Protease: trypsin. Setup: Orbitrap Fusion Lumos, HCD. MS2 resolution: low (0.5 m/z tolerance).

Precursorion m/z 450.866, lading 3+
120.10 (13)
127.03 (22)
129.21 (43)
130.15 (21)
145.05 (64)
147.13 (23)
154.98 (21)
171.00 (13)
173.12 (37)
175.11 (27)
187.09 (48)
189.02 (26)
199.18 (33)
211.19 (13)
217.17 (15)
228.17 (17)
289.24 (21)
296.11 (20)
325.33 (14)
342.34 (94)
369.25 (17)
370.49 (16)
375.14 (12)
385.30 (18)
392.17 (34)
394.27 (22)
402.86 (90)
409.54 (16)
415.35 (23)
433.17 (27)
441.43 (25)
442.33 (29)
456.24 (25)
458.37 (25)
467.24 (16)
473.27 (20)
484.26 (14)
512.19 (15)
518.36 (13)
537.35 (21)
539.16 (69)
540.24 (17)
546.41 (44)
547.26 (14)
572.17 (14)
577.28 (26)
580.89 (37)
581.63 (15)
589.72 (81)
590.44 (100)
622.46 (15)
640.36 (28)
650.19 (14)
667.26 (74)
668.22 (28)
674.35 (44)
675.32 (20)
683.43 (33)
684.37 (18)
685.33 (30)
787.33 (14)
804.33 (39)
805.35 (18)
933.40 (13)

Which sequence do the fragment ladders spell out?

The precursor sits at m/z 450.866 with charge 3+, so the neutral mass is 1349.576 Da.

The y ladder begins at 19.018 (water plus a proton) and is read from the C-terminus:
y1 175.11: +156.09 = R
y(n) 289.24: +114.13 = a mass that would fit N, or G + G
y(n) 392.17: +102.93 = C
y(n) 539.16: +146.99 = F
y(n) 667.26: +128.10 = K/Q
y(n) 804.33: +137.07 = H
y(n) 933.40: +129.07 = E
From the end of the y ladder to the whole peptide (MH+): 417.18 = a gap, left open

These singly charged ions give only part of the sequence: <gap 417.18>EH(K/Q)FC<gap 114.13>R.

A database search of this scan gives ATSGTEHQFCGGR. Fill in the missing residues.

ATSGT weighs 417.186, for the gap of 417.18.
GG weighs 114.043, for the gap of 114.13.
The peptide's calculated mass is 1349.578 Da.

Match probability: 99%
Marked peaks:
  402.86 y7(2+)
  589.72 y11(2+)
  667.26 y6
  539.16 y5
  145.05 a2
  546.41 y10(2+)
  804.33 y7
  173.12 b2
  392.17 y4
  640.36 y12(2+)
  668.22 y6 13C
  175.11 y1
  289.24 y3
  805.35 y7 13C
  540.24 y5 13C
  467.24 y8(2+)
  787.33 y7-17
  933.40 y8
  120.10 immonium F
  375.14 y4-17